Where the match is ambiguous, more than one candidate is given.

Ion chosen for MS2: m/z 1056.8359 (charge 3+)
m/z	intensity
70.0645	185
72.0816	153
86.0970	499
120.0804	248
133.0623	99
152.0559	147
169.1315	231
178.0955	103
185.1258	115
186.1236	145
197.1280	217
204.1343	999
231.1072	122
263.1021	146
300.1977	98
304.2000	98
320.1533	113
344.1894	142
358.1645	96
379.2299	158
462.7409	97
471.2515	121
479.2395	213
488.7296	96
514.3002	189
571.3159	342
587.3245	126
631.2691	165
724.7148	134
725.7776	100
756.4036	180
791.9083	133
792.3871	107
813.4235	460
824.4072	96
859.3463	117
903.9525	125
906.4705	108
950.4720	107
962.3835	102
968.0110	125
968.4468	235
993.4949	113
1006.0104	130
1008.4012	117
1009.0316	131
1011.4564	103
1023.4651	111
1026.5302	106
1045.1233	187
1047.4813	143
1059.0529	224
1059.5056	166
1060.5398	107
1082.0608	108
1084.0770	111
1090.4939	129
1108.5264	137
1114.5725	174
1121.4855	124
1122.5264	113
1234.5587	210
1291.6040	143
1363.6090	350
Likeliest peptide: MLEEQDFDLIEPVFFTTSNVGGQGPNVGK 90%
PTMs: none | Elemental formula: C141H214N34O47S | Monoisotopic mass: 3167.5121 Da | Cleavages seen: 11 of 28 | Protein's organism: Pseudomonas putida | Observed mass: 3167.486 Da
Annotated peaks: 70.0645 -> immonium P | 72.0816 -> immonium V | 86.0970 -> immonium L/I | 120.0804 -> immonium F | 186.1236 -> y2-H2O | 204.1343 -> y2 | 514.3002 -> y5 | 571.3159 -> y6 | 631.2691 -> b5 | 756.4036 -> y8 | 813.4235 -> y9 | 1008.4012 -> b8 | 1026.5302 -> y11 | 1121.4855 -> b9 | 1234.5587 -> b10 | 1363.6090 -> b11

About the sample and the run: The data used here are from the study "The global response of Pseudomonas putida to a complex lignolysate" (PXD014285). Organism of origin: Pseudomonas putida KT2440. Experimental condition: strain: KT2440; material: cell pellet; time: 10 hours. Proteins were subjected to digestion with trypsin. Mass spectrometer: 6550 iFunnel Q-TOF LC/MS.